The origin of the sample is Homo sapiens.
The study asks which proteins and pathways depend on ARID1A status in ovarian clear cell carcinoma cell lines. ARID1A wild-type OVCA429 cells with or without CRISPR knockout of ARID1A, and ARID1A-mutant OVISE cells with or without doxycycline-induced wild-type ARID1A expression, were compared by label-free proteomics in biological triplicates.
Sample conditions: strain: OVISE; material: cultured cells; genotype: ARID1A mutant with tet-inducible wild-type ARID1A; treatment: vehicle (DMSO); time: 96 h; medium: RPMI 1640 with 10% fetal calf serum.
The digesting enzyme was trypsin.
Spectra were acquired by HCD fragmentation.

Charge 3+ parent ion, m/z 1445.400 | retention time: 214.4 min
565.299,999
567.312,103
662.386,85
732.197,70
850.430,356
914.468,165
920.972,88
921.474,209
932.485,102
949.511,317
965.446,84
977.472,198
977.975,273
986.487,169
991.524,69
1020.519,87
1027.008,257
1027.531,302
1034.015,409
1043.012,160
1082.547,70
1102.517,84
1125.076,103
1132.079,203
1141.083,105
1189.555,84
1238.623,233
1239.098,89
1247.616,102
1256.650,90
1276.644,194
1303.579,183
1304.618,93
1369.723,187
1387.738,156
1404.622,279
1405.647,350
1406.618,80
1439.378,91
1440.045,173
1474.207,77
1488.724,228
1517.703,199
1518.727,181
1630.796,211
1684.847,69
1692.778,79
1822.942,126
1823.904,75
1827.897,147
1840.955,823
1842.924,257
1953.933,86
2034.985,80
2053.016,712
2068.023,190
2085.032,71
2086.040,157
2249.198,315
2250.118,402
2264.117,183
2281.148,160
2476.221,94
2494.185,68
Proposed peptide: EPILNIHDLTQIHSDMNLPVPDPILLTNSHDGLDGPTYK as its M+1 isotope
Estimated confidence: high
Also possible: none in contention
PTMs: none; Theoretical neutral mass: 4332.1736 Da; Bond coverage: 17 of 38; Protein match: Proteasome activator complex subunit 3 (PSME3, P61289); Precursor neutral mass: 4333.178 Da (M+1 peak); Residues the ladder does not order: E1-N5, I6-D8, L9-I12, H13-M16, P19-V20, P21-D22, P23-I24, G32-D34, G35-K39
Ion assignments: {"565.30": "y5", "567.31": "b5", "662.39": "b6-H2O", "850.43": "y8", "914.47": "b8-H2O", "920.97": "y17 2+", "921.47": "y17 2+ isotope", "932.49": "b8", "965.45": "y9", "977.47": "b17-H2O 2+", "977.98": "b17-NH3 2+", "986.49": "b17 2+", "1027.01": "y19 2+", "1034.02": "b18-H2O 2+", "1043.01": "b18 2+", "1082.55": "b19-H2O 2+", "1102.52": "y10", "1125.08": "y21 2+", "1132.08": "b20-H2O 2+", "1141.08": "b20 2+", "1189.56": "y11", "1238.62": "y23 2+", "1256.65": "b11-H2O", "1303.58": "y12", "1369.72": "b12-H2O", "1387.74": "b12", "1404.62": "y13", "1439.38": "prec-NH3 3+", "1517.70": "y14", "1630.80": "y15", "1684.85": "b30 2+", "1822.94": "y17-H2O", "1823.90": "y17-NH3", "1840.96": "y17", "1953.93": "b17-H2O", "2034.99": "y19-H2O", "2053.02": "y19", "2068.02": "b18-NH3", "2085.03": "b18", "2086.04": "b18 isotope", "2264.12": "b20-NH3", "2281.15": "b20", "2476.22": "b22-NH3"}